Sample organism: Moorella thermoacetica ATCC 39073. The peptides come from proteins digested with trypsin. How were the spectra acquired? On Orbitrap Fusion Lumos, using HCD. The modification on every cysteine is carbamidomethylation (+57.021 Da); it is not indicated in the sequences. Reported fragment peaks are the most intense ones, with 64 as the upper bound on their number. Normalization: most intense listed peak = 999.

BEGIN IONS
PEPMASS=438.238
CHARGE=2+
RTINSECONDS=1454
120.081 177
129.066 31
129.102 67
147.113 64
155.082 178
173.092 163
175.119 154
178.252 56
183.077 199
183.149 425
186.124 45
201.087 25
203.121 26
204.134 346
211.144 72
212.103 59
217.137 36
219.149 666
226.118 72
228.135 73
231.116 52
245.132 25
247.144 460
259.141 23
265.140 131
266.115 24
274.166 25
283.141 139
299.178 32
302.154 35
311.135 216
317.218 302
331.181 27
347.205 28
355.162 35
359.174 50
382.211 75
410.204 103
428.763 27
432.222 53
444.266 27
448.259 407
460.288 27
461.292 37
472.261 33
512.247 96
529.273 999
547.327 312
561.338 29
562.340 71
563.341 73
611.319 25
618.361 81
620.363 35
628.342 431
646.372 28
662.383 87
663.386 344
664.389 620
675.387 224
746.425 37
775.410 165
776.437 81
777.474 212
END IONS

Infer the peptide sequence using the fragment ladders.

Converting the precursor at m/z 438.238 (2+) to neutral mass gives 874.461 Da.

y ions, from the C-terminus, starting at water plus a proton (19.018):
y1 147.113: +128.095 = K
y2 204.134: +57.021 = G
y3 317.218: +113.084 = L/I
y4 448.259: +131.041 = M
y5 547.327: +99.068 = V
y6 618.361: +71.034 = A
y7 675.387: +57.026 = G
y8 746.425: +71.038 = A
Last y ion to whole peptide (MH+): 129.04 = E

This spectrum was matched to EAGAVMLGK, which has a computed mass of 874.458 Da. The mass differences alone cannot distinguish L from I.

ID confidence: 0.99
Peaks accounted for: [(147.113, "y1 +K"), (204.134, "y2 +G"), (317.218, "y3 +L"), (448.259, "y4 +M"), (547.327, "y5 +V"), (274.166, "y5^2"), (618.361, "y6 +A"), (675.387, "y7 +G"), (746.425, "y8 +A"), (201.087, "b2 +EA"), (129.102, "y1-18"), (186.124, "y2-18"), (183.077, "b2-18"), (311.135, "b4-18"), (410.204, "b5-18"), (173.092, "a2"), (228.135, "int(GAV)"), (302.154, "int(AVM)"), (359.174, "int(GAVM)")]
Probable second peptide in the scan: VFVPQER [z=2] - y1 175.119, b2 247.144, y3 432.222, y4 529.273, y5 628.342, y6 775.410